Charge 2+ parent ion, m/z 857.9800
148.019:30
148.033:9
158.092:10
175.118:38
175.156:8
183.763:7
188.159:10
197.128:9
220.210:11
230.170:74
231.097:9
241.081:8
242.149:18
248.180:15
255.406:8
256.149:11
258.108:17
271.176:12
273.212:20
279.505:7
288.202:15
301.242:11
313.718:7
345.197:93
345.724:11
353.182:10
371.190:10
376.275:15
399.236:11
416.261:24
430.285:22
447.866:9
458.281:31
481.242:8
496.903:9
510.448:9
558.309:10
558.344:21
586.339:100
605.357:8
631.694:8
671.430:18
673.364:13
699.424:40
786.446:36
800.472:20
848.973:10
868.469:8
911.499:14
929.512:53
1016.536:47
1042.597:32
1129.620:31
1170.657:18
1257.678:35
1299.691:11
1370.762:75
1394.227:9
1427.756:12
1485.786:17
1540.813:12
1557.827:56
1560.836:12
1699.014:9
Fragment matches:
175.118,y1
288.202,y2
416.261,y3
673.364,y5
786.446,y6
1016.536,y8
1129.620,y9
1257.678,y10
1370.762,y11
345.197,b1
458.281,b2
586.339,b3
699.424,b4
800.472,b5
929.512,b6
1042.597,b7
1170.657,b8
1299.691,b9
1427.756,b10
158.092,y1-NH3
271.176,y2-NH3
399.236,y3-NH3
911.499,b6-H2O
430.285,a2
558.344,a3
671.430,a4
848.973,p-H2O++
231.097,int TE
242.149,int LQ
258.108,int QE
353.182,int EIQ-H2O
371.190,int EIQ
230.170,whole tag
Call: (tmt)-DLQITEIQEQLR (confidence 0.99)
Modified residues: a TMT 6/10/11-plex tag on the N-terminus
Backbone bonds with an ion: 11 of 11
Source protein: BRCA1-associated protein (Brap, Q99MP8)
Residues: 522-533
Precursor neutral mass: 1713.945 Da
Stretches of unproven order: none

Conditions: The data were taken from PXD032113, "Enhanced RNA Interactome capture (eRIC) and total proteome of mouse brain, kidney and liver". The biological source of the sample is Mus musculus. Recorded for this sample: strain: C57BL/6J; genotype: wild type. The proteins had been digested by trypsin. Acquisition instrument: Orbitrap Fusion Lumos.